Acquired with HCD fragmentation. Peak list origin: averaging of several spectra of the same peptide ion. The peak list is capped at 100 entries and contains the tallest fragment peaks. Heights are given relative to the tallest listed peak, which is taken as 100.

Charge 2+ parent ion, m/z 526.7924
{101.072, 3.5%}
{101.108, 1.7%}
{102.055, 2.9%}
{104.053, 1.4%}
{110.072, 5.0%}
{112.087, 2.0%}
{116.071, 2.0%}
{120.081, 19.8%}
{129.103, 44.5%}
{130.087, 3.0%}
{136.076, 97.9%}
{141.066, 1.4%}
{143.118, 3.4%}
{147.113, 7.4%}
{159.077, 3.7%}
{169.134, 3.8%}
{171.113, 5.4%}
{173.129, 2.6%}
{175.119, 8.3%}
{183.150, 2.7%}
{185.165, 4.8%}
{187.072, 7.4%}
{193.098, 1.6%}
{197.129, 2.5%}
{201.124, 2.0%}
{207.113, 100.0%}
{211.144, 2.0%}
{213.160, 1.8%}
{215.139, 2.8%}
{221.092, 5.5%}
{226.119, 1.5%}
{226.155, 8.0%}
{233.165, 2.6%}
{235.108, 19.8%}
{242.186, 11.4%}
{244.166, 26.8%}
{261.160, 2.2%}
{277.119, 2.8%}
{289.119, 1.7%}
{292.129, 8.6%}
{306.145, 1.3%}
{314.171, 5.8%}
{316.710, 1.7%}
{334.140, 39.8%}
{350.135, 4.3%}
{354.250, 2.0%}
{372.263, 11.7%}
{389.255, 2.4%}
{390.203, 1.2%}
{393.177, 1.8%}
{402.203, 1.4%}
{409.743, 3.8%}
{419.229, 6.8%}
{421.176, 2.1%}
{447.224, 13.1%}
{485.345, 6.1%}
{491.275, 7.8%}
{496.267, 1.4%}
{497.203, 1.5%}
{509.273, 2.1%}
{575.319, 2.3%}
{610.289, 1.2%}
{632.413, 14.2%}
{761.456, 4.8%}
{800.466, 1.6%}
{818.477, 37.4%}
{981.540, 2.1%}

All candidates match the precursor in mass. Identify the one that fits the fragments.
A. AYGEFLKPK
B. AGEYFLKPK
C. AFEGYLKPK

Option A, AYGEFLKPK.

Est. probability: 0.99
Annotated peaks: 147.113 -> y(1), 244.166 -> y(2), 372.263 -> y(3), 485.345 -> y(4), 632.413 -> y(5), 316.710 -> y(5)++, 761.456 -> y(6), 818.477 -> y(7), 409.743 -> y(7)++, 981.540 -> y(8), 491.275 -> y(8)++, 235.108 -> b(2), 292.129 -> b(3), 421.176 -> b(4), 129.103 -> y(1)-H2O, 130.087 -> y(1)-NH3, 226.155 -> y(2)-H2O, 354.250 -> y(3)-H2O, 800.466 -> y(7)-H2O, 207.113 -> a(2), 393.177 -> a(4), 159.077 -> int. GE-CO, 187.072 -> int. GE, 193.098 -> int. YG-CO, 221.092 -> int. YG, 233.165 -> int. FL-CO, 242.186 -> int. LK, 261.160 -> int. FL, 277.119 -> int. EF, 334.140 -> int. GEF, 350.135 -> int. YGE, 389.255 -> int. FLK, 390.203 -> int. EFL, 447.224 -> int. GEFL, 497.203 -> int. YGEF, 101.108 -> immonium K, 102.055 -> immonium E, 120.081 -> immonium F, 136.076 -> immonium Y